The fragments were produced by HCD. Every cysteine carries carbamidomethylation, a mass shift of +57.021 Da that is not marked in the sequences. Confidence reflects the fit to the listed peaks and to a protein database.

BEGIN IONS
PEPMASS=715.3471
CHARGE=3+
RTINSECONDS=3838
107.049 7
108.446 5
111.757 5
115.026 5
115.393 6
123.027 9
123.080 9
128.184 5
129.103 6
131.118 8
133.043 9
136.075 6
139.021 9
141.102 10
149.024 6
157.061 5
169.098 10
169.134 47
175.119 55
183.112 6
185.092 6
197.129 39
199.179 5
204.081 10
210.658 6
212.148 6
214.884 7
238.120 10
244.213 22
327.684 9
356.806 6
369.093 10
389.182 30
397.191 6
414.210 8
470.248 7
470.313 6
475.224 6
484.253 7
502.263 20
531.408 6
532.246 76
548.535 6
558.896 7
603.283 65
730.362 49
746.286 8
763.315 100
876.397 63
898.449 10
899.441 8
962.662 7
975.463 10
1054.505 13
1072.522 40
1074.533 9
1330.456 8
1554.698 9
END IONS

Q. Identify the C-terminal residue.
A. Arginine, i.e. R.

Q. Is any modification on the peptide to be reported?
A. No, none.

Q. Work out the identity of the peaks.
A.
- 175.119: y1
- 475.224: y4
- 238.120: y4^2
- 532.246: y5
- 603.283: y6
- 763.315: y7
- 876.397: y8
- 975.463: y9
- 502.263: b4
- 730.362: b6
- 898.449: b8
- 1072.522: b10
- 746.286: y7-NH3
- 484.253: b4-H2O
- 1054.505: b10-H2O
- 141.102: internal-PA-CO
- 169.098: internal-PA
- 169.134: internal-PV-CO
- 185.092: internal-SP
- 197.129: internal-PV
- 389.182: internal-PYQ
- 397.191: internal-PMPA
- 133.043: immonium C(cam)
- 136.075: immonium Y

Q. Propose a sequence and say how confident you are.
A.
1) IPYQPMPASSPVICAGGQDR (almost certain, 99%)

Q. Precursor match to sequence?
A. Referenced to the computed m/z of 715.3470, the error is +0.2 ppm.

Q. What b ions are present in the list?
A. b4, b6, b8 and b10.